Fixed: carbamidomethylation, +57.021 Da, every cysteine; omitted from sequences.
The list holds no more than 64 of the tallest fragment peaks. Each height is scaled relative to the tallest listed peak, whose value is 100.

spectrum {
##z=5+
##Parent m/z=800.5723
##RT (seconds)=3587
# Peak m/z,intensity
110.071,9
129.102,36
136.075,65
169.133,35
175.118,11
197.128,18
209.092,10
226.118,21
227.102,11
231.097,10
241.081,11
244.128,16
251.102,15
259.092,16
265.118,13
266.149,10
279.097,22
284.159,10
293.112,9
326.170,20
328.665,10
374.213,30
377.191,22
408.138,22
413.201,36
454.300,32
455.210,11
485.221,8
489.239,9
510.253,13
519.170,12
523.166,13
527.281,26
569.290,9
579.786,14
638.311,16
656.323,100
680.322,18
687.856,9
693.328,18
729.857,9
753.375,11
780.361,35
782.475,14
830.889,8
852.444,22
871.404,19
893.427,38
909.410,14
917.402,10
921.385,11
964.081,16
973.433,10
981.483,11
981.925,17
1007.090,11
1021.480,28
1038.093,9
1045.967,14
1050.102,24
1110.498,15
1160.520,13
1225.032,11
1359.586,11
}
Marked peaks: y(1) +R 175.118; y(3) +QA 374.213; y(4) +D 489.239; y(6) +GF 693.328; y(7) +S 780.361; y(10)^2 +HQL 579.786; y(12)^2 +SN 680.322; y(13)^2 +V 729.857; y(24)^3 909.410; b(2) +DK 244.128; b(5) +PSV 527.281; b(6) +E 656.323; b(6)^2 328.665; b(7) +P 753.375; b(7)^2 377.191; b(8) +V 852.444; b(9) +E 981.483; y(18)-17^2 973.433; b(2)-18 226.118; b(2)-17 227.102; b(5)-17 510.253; b(6)-18 638.311; internal PV-28 169.133; internal PV 197.128; internal EE-28 231.097; internal EE-18 241.081; internal YD-28 251.102; internal EE 259.092; internal EY-28 265.118; internal PSV-18 266.149; internal YD 279.097; internal PSV 284.159; internal EY 293.112; internal VEP 326.170; internal EYD 408.138; internal PSVE 413.201; internal EPVE 455.210; internal DYED 523.166; imm. H 110.071; imm. Y 136.075
Rank 1: DKPSVEPVEEYDYEDLKESSNSVSNHQLSGFDQAR, probability 90%
Modifications: none | Chemical formula: C170H256N46O66 | Theoretical neutral mass: 3997.8090 Da | Precursor mass error: +4.0 ppm | Protein match: HBS1-like protein (HBS1L, Q9Y450) | Taxon: Homo sapiens | Neutral mass: 3997.825 Da | Order not fixed by the main ion series: D1-K2, P3-V5, E10-Y11, D12-S22, S24-N25, H26-L28, G30-F31, Q33-A34

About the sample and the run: The sample derives from Homo sapiens. Experimental condition: clinical group: histologically normal; time: adult; material: CD8+ T cells; extract: basic reversed-phase peptide fractionation; method: basic reversed-phase fractionation, LTQ Orbitrap Elite; fraction: 02. Protease: trypsin. The data were collected using HCD fragmentation.